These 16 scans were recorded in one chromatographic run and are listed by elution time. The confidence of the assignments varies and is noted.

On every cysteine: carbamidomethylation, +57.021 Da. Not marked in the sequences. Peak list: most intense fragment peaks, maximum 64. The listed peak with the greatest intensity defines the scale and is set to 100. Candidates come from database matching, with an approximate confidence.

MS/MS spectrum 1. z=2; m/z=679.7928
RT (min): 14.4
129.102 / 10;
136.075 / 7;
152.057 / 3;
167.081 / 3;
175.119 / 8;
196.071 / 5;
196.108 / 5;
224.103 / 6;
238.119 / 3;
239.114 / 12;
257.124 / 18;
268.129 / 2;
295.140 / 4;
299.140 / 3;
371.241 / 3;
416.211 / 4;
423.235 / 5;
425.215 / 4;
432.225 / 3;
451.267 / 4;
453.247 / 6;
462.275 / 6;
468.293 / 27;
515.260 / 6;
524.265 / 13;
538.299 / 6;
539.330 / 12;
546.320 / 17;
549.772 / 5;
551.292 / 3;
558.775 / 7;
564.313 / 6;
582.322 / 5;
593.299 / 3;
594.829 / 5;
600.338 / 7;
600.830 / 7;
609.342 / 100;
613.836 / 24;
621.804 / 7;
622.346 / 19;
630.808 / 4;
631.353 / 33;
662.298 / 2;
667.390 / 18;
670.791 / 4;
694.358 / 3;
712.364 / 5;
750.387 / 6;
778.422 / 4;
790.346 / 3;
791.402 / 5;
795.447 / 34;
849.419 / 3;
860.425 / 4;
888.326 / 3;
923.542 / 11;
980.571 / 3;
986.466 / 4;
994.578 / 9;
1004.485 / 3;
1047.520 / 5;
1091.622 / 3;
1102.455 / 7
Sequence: GSS[+79.9663]PTHSATPVHT - 75%
Neutral mass: 1357.571 Da
Peak annotations: 239.114 [y2-H2O] | 257.124 [y2] | 416.211 [y8-H2O²⁺] | 425.215 [y8²⁺] | 453.247 [y4] | 515.260 [y10-H2O²⁺] | 524.265 [y10²⁺] | 558.775 [y11-H3PO4²⁺] | 630.808 [prec-H3PO4²⁺] | 670.791 [prec-H2O²⁺] | 694.358 [y7-H2O] | 712.364 [y7] | 849.419 [y8] | 888.326 [b9-H2O] | 1004.485 [b11-H3PO4] | 1047.520 [y10] | 1102.455 [b11]

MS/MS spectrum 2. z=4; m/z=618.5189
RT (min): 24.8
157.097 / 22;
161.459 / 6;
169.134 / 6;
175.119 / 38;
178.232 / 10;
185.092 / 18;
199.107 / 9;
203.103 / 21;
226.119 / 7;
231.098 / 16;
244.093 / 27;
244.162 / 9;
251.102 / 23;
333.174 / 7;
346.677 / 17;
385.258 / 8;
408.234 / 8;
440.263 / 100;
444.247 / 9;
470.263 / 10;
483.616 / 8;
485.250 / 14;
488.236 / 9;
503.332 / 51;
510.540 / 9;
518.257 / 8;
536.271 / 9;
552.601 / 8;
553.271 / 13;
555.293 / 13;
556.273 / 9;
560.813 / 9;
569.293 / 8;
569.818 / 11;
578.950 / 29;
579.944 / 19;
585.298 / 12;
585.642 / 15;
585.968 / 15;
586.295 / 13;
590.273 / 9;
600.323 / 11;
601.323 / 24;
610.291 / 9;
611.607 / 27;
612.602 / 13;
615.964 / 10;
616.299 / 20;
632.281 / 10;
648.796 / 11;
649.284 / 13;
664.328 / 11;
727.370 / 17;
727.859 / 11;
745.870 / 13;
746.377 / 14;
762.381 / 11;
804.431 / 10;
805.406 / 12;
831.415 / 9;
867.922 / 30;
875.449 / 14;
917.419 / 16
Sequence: GADYTEPDS[+79.9663]PREPPGGAHDPAPR picked at isotope +2 - 85%
PTMs: phosphorylation on S9
Calculated monoisotopic mass: 2468.0394 Da
Intensity explained: 30%
Bond coverage: 8 of 22
Species: Mus musculus
Neutral mass: 2470.046 Da (M+2 peak)
Stretches of unproven order: G1-D3, Y4-E6, P7-S9, P10-E12, P13-A17, P20-P22
Peak annotations: 175.119 [y1] | 244.093 [b3] | 346.677 [y6²⁺] | 440.263 [y4] | 485.250 [y14³⁺] | 536.271 [y11²⁺] | 555.293 [y5] | 611.607 [y17³⁺] | 727.370 [y14²⁺] | 867.922 [y17-H3PO4²⁺]

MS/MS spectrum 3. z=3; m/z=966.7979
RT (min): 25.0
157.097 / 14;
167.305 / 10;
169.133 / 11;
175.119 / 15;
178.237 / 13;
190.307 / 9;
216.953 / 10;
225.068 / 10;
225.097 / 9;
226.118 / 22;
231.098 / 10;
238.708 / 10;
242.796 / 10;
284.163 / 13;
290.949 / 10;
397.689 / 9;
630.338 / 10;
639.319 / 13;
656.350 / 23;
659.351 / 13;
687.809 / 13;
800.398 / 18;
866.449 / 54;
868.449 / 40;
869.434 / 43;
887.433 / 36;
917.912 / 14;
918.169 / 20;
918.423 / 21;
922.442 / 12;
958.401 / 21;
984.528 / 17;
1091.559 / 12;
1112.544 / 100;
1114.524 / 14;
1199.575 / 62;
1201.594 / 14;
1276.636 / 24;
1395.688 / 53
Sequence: S[+79.9663]PSQQRLSPQGQQPVSPQSGSPQQQR picked at isotope +1 - 55%; alternatively SPSQQRLS[+79.9663]PQGQQPVSPQSGSPQQQR picked at isotope +1 - 25%; alternatively SPS[+79.9663]QQRLSPQGQQPVSPQSGSPQQQR picked at isotope +1 - 10%
Species: Mus musculus
Neutral mass: 2897.372 Da (M+1 peak)
Peak annotations (best match): 175.119 [y1] | 226.118 [int(PQ)] | 284.163 [int(PVS)] | 639.319 [y5-NH3] | 656.350 [y5] | 687.809 [b12²⁺] | 800.398 [y7] | 866.449 [b8-H3PO4] | 887.433 [y8] | 1091.559 [b10-H3PO4] | 1112.544 [y10] | 1199.575 [y11] | 1276.636 [b12-H3PO4] | 1395.688 [y13]

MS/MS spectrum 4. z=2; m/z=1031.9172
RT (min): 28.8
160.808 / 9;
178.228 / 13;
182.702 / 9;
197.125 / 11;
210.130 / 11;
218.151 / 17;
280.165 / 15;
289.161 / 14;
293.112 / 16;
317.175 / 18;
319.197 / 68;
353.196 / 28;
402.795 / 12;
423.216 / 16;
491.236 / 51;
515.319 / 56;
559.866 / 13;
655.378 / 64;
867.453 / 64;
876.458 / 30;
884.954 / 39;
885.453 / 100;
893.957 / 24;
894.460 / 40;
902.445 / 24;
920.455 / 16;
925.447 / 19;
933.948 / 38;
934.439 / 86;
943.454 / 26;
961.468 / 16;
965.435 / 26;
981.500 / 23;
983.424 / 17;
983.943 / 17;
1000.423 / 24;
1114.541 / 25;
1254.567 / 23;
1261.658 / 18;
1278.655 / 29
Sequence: KSHS[+79.9663]S[+79.9663]PSLNPDAS[+79.9663]PVTAK - 55%; alternatively KSHSS[+79.9663]PS[+79.9663]LNPDAS[+79.9663]PVTAK - 10%; alternatively KS[+79.9663]HSS[+79.9663]PSLNPDAS[+79.9663]PVTAK - 10%; alternatively KSHS[+79.9663]SPS[+79.9663]LNPDAS[+79.9663]PVTAK - 10%
Species: Mus musculus
Neutral mass: 2061.820 Da
Peak annotations (best match): 218.151 [y2] | 319.197 [y3] | 353.196 [b3] | 515.319 [y5] | 655.378 [y7-H3PO4] | 867.453 [y9-H3PO4] | 965.435 [y9] | 981.500 [y10-H3PO4] | 1000.423 [b9-H3PO4] | 1278.655 [y13-H3PO4]

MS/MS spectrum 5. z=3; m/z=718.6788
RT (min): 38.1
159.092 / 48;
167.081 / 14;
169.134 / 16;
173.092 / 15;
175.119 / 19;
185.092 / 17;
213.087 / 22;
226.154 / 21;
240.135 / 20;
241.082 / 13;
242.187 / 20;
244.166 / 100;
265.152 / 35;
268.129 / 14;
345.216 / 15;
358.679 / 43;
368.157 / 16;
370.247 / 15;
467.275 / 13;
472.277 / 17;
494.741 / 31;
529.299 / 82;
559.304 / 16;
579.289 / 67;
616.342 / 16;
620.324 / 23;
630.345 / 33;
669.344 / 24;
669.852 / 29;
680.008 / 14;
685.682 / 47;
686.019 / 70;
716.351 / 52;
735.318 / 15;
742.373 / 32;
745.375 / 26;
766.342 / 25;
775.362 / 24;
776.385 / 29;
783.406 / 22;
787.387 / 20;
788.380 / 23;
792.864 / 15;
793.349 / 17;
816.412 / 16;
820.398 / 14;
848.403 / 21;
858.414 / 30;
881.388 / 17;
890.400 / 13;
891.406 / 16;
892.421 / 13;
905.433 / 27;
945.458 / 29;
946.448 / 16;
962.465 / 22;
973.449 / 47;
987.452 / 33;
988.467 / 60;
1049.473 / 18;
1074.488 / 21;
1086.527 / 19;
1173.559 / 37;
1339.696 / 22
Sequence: RIS[+79.9663]QTSQVSIDAAHGYSPR picked at isotope +1 - 85%; alternatively RISQT[+79.9663]SQVSIDAAHGYSPR picked at isotope +1 - 10%
PTMs: phosphorylation on S3
Calculated monoisotopic mass: 2152.0062 Da
Intensity explained: 33%
Bond coverage: 9 of 18
Species: Mus musculus
Neutral mass: 2153.015 Da (M+1 peak)
Stretches of unproven order: R1-Q7, G15-P18
Peak annotations (best match): 175.119 [y1] | 358.679 [y6²⁺] | 368.157 [b6-H2O²⁺] | 467.275 [b4-H3PO4] | 579.289 [y5] | 685.682 [prec-H3PO4³⁺] | 686.019 [prec-H3PO4³⁺ iso1] | 716.351 [y6] | 735.318 [b6-H2O] | 783.406 [b7-H3PO4] | 787.387 [y7] | 858.414 [y8] | 881.388 [b7] | 973.449 [y9] | 1049.473 [b9-H2O] | 1086.527 [y10] | 1173.559 [y11] | 1339.696 [b13-H3PO4]

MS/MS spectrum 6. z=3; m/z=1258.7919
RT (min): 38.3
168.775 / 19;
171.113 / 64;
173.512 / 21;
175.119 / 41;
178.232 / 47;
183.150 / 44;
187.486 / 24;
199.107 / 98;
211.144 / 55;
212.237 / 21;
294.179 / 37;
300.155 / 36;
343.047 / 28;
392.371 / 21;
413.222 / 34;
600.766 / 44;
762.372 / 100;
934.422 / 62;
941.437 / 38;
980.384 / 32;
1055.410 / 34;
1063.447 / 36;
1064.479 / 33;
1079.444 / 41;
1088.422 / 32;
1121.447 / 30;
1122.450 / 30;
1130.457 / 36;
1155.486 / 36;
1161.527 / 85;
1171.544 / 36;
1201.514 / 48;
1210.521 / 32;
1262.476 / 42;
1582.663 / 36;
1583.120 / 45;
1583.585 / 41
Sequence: TPTPLMANDS[+79.9663]T[+79.9663]ET[+79.9663]SEAGEEEEDHEGDSENKER - 45%; alternatively TPTPLMANDS[+79.9663]TET[+79.9663]S[+79.9663]EAGEEEEDHEGDSENKER - 10%; alternatively TPTPLMANDS[+79.9663]T[+79.9663]ETS[+79.9663]EAGEEEEDHEGDSENKER - 10%; alternatively TPTPLMANDST[+79.9663]ET[+79.9663]S[+79.9663]EAGEEEEDHEGDSENKER - 10%
Neutral mass: 3773.354 Da
Peak annotations (best match): 171.113 [a2] | 175.119 [y1] | 183.150 [int(PL-CO)] | 199.107 [b2] | 211.144 [int(PL)] | 300.155 [b3] | 413.222 [int(PLMA)] | 600.766 [y10²⁺] | 762.372 [y6] | 934.422 [y8] | 941.437 [b9] | 980.384 [y17²⁺] | 1063.447 [y9] | 1088.422 [y19²⁺]

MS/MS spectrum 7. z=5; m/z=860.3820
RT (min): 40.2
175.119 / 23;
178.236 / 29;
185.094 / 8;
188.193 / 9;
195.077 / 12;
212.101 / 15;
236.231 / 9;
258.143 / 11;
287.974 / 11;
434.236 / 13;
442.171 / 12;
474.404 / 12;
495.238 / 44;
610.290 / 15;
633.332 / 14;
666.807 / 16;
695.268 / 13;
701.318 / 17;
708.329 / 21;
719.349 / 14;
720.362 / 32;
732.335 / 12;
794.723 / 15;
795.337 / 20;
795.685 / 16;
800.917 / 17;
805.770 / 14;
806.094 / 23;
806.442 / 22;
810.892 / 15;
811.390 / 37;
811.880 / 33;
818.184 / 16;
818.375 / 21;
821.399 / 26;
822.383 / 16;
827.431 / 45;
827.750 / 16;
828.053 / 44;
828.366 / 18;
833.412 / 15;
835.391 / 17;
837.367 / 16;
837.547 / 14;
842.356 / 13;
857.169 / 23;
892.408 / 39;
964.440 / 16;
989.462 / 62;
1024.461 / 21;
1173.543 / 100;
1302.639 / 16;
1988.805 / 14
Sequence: NPGSTNHIPFHEDS[+79.9663]PCGSQNSSEHSVIKPSPGDSSGNLSR picked at isotope +1 - 45%; alternatively NPGSTNHIPFHEDSPCGSQNSS[+79.9663]EHSVIKPSPGDSSGNLSR picked at isotope +1 - 10%; alternatively NPGSTNHIPFHEDSPCGS[+79.9663]QNSSEHSVIKPSPGDSSGNLSR picked at isotope +1 - 10%; alternatively NPGSTNHIPFHEDSPCGSQNS[+79.9663]SEHSVIKPSPGDSSGNLSR picked at isotope +1 - 10%
Neutral mass: 4296.874 Da (M+1 peak)
Peak annotations (best match): 175.119 [y1] | 195.077 [b2-NH3] | 212.101 [b2] | 495.238 [y10²⁺] | 633.332 [y6] | 720.362 [y7] | 800.917 [y16²⁺] | 821.399 [b8] | 835.391 [y8] | 837.367 [y39⁵⁺] | 892.408 [y9] | 989.462 [y10] | 1173.543 [y12]

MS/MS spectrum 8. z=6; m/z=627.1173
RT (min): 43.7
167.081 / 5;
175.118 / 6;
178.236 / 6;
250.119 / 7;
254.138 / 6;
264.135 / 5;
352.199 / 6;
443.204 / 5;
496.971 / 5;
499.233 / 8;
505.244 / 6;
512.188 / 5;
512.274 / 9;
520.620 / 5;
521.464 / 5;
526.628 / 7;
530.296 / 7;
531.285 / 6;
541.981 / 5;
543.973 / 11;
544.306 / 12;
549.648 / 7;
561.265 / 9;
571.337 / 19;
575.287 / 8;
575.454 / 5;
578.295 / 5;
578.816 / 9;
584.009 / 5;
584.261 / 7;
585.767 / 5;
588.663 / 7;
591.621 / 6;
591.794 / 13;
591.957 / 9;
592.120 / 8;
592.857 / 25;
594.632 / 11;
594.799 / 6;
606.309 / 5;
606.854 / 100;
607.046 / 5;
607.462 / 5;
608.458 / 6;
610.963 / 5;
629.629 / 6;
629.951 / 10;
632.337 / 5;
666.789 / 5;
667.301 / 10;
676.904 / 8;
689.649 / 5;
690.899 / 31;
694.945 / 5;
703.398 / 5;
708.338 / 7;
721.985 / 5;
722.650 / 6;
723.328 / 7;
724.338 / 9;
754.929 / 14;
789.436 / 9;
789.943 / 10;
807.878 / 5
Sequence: AQGIRPRPPPAAPAQS[+79.9663]PPQS[+79.9663]PAHS[+79.9663]PPGS[+79.9663]PVHTHI - 50%; alternatively AQGIRPRPPPAAPAQS[+79.9663]PPQS[+79.9663]PAHS[+79.9663]PPGSPVHT[+79.9663]HI - 5%
Neutral mass: 3756.660 Da
Peak annotations (best match): 254.138 [y4²⁺] | 352.199 [y6²⁺] | 512.274 [y10-H3PO4²⁺] | 561.265 [y10²⁺] | 571.337 [b11²⁺] | 606.854 [b12²⁺] | 690.899 [b14²⁺] | 694.945 [y18³⁺] | 703.398 [y6] | 754.929 [b15²⁺] | 789.436 [b16-H3PO4²⁺] | 789.943 [b16-H3PO4²⁺ iso1]

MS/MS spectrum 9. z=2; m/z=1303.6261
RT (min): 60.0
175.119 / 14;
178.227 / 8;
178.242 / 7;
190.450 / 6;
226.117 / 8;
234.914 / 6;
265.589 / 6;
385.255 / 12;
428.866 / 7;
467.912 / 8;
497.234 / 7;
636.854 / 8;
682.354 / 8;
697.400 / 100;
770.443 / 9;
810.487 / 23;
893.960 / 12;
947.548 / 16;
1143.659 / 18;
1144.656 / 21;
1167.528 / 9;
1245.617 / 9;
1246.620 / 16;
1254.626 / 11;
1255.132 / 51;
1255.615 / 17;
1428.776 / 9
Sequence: SVYGVTDETQSQS[+79.9663]PVHIPSQPIR picked at isotope +1 - 45%; alternatively S[+79.9663]VYGVTDETQSQSPVHIPSQPIR picked at isotope +1 - 15%; alternatively SVYGVTDETQS[+79.9663]QSPVHIPSQPIR picked at isotope +1 - 10%; alternatively SVYGVT[+79.9663]DETQSQSPVHIPSQPIR picked at isotope +1 - 5%
Neutral mass: 2605.238 Da (M+1 peak)
Peak annotations (best match): 175.119 [y1] | 226.117 [int(QP)] | 385.255 [y3] | 697.400 [y6] | 810.487 [y7] | 947.548 [y8] | 1143.659 [y10] | 1144.656 [y10 iso1] | 1167.528 [b11]

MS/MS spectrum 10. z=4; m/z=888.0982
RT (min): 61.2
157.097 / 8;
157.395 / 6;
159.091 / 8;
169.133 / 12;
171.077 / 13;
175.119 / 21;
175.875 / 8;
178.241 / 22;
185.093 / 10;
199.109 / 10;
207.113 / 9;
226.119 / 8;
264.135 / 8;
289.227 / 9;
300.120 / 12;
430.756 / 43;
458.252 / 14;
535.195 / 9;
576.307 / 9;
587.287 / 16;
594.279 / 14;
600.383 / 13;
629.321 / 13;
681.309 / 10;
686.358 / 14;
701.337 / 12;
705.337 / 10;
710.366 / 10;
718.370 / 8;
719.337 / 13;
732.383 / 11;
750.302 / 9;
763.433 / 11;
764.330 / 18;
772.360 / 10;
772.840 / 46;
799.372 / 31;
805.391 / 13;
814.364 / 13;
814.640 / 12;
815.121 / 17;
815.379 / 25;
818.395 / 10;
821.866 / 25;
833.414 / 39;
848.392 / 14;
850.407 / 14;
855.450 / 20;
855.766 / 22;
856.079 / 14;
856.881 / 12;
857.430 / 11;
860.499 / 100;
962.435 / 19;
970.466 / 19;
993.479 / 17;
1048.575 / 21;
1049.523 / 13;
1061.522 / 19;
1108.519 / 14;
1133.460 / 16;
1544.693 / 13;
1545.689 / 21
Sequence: SVRDEVFHTDQDDPS[+79.9663]S[+79.9663]S[+79.9663]DDEGMPYTRPVK - 75%
Neutral mass: 3548.364 Da
Peak annotations: 430.756 [y7²⁺] | 587.287 [b5] | 600.383 [y5] | 686.358 [b6] | 763.433 [y6] | 764.330 [b13-NH3²⁺] | 772.840 [b13²⁺] | 833.414 [b7] | 860.499 [y7] | 970.466 [b8] | 1048.575 [y9]

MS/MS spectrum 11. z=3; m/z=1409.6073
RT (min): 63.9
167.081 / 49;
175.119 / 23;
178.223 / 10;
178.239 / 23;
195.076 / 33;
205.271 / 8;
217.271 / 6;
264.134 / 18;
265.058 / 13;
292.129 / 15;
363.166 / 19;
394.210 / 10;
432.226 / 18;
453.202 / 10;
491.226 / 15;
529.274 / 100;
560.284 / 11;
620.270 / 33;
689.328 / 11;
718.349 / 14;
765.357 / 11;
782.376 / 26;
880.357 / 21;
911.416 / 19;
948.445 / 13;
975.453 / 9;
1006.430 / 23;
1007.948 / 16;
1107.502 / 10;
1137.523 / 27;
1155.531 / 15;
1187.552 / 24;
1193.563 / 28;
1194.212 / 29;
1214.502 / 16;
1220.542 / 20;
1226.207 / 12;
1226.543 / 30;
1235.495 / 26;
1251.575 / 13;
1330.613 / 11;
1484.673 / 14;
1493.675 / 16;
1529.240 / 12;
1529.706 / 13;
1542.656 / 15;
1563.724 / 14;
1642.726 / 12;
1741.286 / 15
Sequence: ASQPS[+79.9663]PPAQEAGYSTLAQSYTPDHPSELPEEPSS[+79.9663]PQER picked at isotope +1 - 50%; alternatively ASQPS[+79.9663]PPAQEAGYSTLAQSYTPDHPSELPEEPS[+79.9663]SPQER picked at isotope +1 - 10%; alternatively AS[+79.9663]QPSPPAQEAGYSTLAQSYTPDHPSELPEEPSS[+79.9663]PQER picked at isotope +1 - 10%
Neutral mass: 4225.800 Da (M+1 peak)
Peak annotations (best match): 175.119 [y1] | 292.129 [int(AGY)] | 394.210 [int(PPAQ)] | 432.226 [y3] | 453.202 [int(PEEP)] | 529.274 [y4] | 718.349 [b8-H3PO4] | 782.376 [y7-H3PO4] | 880.357 [y7] | 911.416 [y8-H3PO4] | 975.453 [b10-H3PO4] | 1137.523 [y10-H3PO4] | 1235.495 [y10] | 1563.724 [y14-H3PO4]

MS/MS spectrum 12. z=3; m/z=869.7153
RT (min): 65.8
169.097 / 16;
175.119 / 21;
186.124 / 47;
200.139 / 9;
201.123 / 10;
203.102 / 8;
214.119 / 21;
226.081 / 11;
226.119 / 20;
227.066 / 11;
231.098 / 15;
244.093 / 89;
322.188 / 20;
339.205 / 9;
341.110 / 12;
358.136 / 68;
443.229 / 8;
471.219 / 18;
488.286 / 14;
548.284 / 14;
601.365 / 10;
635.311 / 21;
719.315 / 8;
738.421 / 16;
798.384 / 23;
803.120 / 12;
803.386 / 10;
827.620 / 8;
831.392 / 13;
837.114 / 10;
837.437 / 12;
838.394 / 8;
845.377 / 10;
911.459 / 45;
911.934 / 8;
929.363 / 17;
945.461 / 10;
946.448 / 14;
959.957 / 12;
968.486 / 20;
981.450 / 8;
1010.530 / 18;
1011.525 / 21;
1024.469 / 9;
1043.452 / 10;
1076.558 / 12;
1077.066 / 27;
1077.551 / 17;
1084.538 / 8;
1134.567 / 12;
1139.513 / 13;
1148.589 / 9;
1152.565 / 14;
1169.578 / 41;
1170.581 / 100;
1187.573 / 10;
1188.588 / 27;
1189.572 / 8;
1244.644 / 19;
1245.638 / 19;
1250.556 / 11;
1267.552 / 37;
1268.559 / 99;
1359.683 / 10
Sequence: NVTES[+79.9663]SSFSGGDNPHVLYSPEFR picked at isotope +1 - 30%; alternatively NVTESS[+79.9663]SFSGGDNPHVLYSPEFR picked at isotope +1 - 15%; alternatively NVT[+79.9663]ESSSFSGGDNPHVLYSPEFR picked at isotope +1 - 15%; alternatively NVTESSSFS[+79.9663]GGDNPHVLYSPEFR picked at isotope +1 - 15%
Neutral mass: 2606.124 Da (M+1 peak)
Peak annotations (best match): 175.119 [y1] | 186.124 [a2] | 214.119 [b2] | 226.119 [y3²⁺] | 322.188 [y2] | 548.284 [y4] | 635.311 [y5] | 798.384 [y6] | 911.459 [y7] | 1010.530 [y8] | 1011.525 [y8 iso1] | 1244.644 [y10] | 1245.638 [y10 iso1]

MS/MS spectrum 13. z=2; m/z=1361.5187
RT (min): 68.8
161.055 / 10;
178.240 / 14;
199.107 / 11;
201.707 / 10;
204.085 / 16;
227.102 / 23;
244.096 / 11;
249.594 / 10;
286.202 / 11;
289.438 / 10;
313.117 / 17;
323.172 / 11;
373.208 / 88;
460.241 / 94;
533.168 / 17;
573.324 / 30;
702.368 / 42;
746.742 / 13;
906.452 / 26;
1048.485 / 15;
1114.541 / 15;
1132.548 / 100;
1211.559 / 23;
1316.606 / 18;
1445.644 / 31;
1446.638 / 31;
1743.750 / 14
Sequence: SSCSEYS[+79.9663]PSIES[+79.9663]DPEGFEISPEK picked at isotope +1 - 20%; alternatively SSCS[+79.9663]EYS[+79.9663]PSIESDPEGFEISPEK picked at isotope +1 - 10%; alternatively SS[+79.9663]CSEYS[+79.9663]PSIESDPEGFEISPEK picked at isotope +1 - 10%; alternatively S[+79.9663]SCSEYS[+79.9663]PSIESDPEGFEISPEK picked at isotope +1 - 5%
Neutral mass: 2721.023 Da (M+1 peak)
Peak annotations (best match): 199.107 [int(PE-CO)] | 227.102 [int(PE)] | 373.208 [y3] | 460.241 [y4] | 533.168 [b5-H2O] | 573.324 [y5] | 702.368 [y6] | 906.452 [y8] | 1114.541 [y10-H2O] | 1132.548 [y10] | 1316.606 [y12-H3PO4] | 1445.644 [y13-H3PO4] | 1446.638 [y13-H3PO4 iso1] | 1743.750 [y15]

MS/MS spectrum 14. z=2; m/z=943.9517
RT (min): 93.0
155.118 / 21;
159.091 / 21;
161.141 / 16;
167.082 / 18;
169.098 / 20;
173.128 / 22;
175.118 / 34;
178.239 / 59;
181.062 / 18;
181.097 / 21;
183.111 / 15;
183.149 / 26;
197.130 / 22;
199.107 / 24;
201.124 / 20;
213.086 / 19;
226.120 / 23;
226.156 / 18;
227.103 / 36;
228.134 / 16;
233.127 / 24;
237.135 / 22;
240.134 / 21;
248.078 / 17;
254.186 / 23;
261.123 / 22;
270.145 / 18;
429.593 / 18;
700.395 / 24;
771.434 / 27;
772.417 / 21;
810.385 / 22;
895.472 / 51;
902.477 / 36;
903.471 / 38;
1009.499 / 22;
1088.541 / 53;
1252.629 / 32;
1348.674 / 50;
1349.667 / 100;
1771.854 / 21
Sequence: SLVGT[+79.9663]PYWMAPEVISR picked at isotope +1 - 85%; alternatively S[+79.9663]LVGTPYWMAPEVISR picked at isotope +1 - 5%
PTMs: phosphorylation on T5
Calculated monoisotopic mass: 1884.8845 Da
Intensity explained: 36%
Bond coverage: 7 of 15
Neutral mass: 1885.889 Da (M+1 peak)
Stretches of unproven order: S1-L2, V3-T5, P6-Y7, P11-S15
Peak annotations (best match): 159.091 [imm(W)] | 173.128 [a2] | 175.118 [y1] | 183.111 [b2-H2O] | 201.124 [b2] | 700.395 [y6] | 771.434 [y7] | 902.477 [y8] | 1088.541 [y9] | 1348.674 [y11] | 1349.667 [y11 iso1]

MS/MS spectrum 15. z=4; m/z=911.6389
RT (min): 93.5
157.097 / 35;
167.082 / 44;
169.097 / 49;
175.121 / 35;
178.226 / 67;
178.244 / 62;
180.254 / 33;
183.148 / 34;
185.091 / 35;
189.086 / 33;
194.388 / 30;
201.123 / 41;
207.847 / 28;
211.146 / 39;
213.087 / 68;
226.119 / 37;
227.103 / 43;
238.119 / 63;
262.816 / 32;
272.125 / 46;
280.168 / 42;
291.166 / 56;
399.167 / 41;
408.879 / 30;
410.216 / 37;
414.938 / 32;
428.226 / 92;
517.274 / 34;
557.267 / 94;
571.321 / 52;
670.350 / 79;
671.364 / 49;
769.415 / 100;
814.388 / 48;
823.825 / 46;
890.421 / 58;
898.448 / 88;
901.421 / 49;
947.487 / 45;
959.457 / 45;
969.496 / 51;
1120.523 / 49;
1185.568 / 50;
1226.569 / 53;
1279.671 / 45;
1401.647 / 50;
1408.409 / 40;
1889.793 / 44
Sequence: TT[+79.9663]STSNPSS[+79.9663]PAPDWYKDFVTDTDAEVLEHSGK picked at isotope +1 - 25%; alternatively TTSTSNPS[+79.9663]S[+79.9663]PAPDWYKDFVTDTDAEVLEHSGK picked at isotope +1 - 15%; alternatively TT[+79.9663]STS[+79.9663]NPSSPAPDWYKDFVTDTDAEVLEHSGK picked at isotope +1 - 10%; alternatively TT[+79.9663]STSNPS[+79.9663]SPAPDWYKDFVTDTDAEVLEHSGK picked at isotope +1 - 5%
Neutral mass: 3642.526 Da (M+1 peak)
Peak annotations (best match): 185.091 [b2-H3PO4] | 272.125 [b3-H3PO4] | 291.166 [y3] | 399.167 [int(PDW)] | 410.216 [y4-H2O] | 428.226 [y4] | 557.267 [y5] | 670.350 [y6] | 769.415 [y7] | 898.448 [y8] | 969.496 [y9] | 1120.523 [y19²⁺] | 1185.568 [y11] | 1226.569 [y21²⁺] | 1401.647 [y13]

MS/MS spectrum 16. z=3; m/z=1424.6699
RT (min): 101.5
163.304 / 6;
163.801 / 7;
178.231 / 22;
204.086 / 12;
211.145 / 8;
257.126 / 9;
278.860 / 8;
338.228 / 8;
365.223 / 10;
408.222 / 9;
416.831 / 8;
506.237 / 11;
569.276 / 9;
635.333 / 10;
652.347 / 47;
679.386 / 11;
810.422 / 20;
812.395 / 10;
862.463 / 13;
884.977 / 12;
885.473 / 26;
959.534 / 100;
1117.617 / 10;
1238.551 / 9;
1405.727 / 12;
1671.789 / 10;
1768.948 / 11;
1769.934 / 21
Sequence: S[+79.9663]QQQKPEEEAVSSSQS[+79.9663]PTATEIPGPLGSGLMPPLPFFNK picked at isotope +1 - 10%; alternatively SQQQKPEEEAVS[+79.9663]SSQS[+79.9663]PTATEIPGPLGSGLMPPLPFFNK picked at isotope +1 - 10%; alternatively SQQQKPEEEAVSS[+79.9663]SQS[+79.9663]PTATEIPGPLGSGLMPPLPFFNK picked at isotope +1 - 5%; alternatively SQQQKPEEEAVSSS[+79.9663]QS[+79.9663]PTATEIPGPLGSGLMPPLPFFNK picked at isotope +1 - 5%
Neutral mass: 4270.988 Da (M+1 peak)
Peak annotations (best match): 211.145 [int(IP)] | 257.126 [int(QQ)] | 408.222 [y3] | 506.237 [int(PFFN)] | 652.347 [y5] | 884.977 [y17²⁺] | 885.473 [y17²⁺ iso1] | 959.534 [y8] | 1768.948 [y17]

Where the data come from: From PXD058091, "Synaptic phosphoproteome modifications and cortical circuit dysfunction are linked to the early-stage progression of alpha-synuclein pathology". The sample was sourced from Mus musculus. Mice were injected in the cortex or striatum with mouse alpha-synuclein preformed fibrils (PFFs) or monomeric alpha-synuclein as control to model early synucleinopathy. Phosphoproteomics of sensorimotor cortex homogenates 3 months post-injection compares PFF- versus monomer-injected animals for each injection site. Cortex homogenized in ammonium bicarbonate with inhibitors, acetone precipitated, reduced/alkylated (iodoethanol), barocycler trypsin digestion, C18 desalting, PolyMAC phosphopeptide enrichment; nanoLC C18 160-min gradient, Orbitrap Fusion Lumos DDA HCD. Sample conditions: strain: C57; material: sensorimotor cortex homogenate; treatment: monomeric alpha-synuclein (control); time: 3 months post-injection; extract: phosphopeptide enrichment (PolyMAC). The digestion used trypsin. For these measurements the instrument was Orbitrap Fusion Lumos and fragmentation was done by HCD.